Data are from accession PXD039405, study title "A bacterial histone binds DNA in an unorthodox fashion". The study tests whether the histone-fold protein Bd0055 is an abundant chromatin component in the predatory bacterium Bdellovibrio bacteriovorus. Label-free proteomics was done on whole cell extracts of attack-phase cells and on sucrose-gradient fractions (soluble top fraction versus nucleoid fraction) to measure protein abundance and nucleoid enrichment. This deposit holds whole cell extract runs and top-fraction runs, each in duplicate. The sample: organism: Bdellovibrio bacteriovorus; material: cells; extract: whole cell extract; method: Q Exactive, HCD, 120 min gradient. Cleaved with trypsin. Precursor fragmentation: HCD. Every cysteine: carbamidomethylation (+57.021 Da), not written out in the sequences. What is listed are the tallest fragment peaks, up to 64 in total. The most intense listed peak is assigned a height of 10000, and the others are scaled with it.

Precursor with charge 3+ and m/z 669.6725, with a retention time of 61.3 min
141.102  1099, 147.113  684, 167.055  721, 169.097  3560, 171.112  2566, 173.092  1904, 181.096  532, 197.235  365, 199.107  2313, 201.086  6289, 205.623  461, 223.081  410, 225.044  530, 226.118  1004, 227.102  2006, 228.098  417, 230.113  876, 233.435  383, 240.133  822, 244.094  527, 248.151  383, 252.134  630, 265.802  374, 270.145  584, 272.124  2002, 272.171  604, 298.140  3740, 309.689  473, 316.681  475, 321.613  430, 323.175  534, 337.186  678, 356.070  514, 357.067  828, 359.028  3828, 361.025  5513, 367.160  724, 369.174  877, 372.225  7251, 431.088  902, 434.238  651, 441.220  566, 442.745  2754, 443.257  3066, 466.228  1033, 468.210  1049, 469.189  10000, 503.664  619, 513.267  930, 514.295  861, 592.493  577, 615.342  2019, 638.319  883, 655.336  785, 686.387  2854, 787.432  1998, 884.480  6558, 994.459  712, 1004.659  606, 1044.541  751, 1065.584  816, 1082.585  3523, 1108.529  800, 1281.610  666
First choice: AEAPAPAESTPTPTATAAPQK (prob. 99%)
PTMs: none; Molecular formula: C86H139N23O32; Precursor error: +0.0 ppm; Intensity explained: 60%; Source protein: Superoxide dismutase [Cu-Zn] (sodC, Q6MR06); Position in protein: 24-44
Assigned peaks: 147.113 [y(1)], 372.225 [y(3)], 443.257 [y(4)], 514.295 [y(5)], 615.342 [y(6)], 686.387 [y(7)], 787.432 [y(8)], 884.480 [y(9)], 442.745 [y(9)^2], 1082.585 [y(11)], 201.086 [b(2)], 272.124 [b(3)], 369.174 [b(4)], 434.238 [y(9)-NH3^2], 173.092 [a(2)], 141.102 [int. AP-CO], 169.097 [int. AP], 171.112 [int. TP-CO], 181.096 [int. TP-H2O], 199.107 [int. TP], 226.118 [int. PQ], 240.133 [int. APA], 252.134 [int. PTA-H2O], 270.145 [int. PTA], 298.140 [int. EAP], 337.186 [int. APAP], 466.228 [int. PAPAE], 513.267 [int. PTATAA]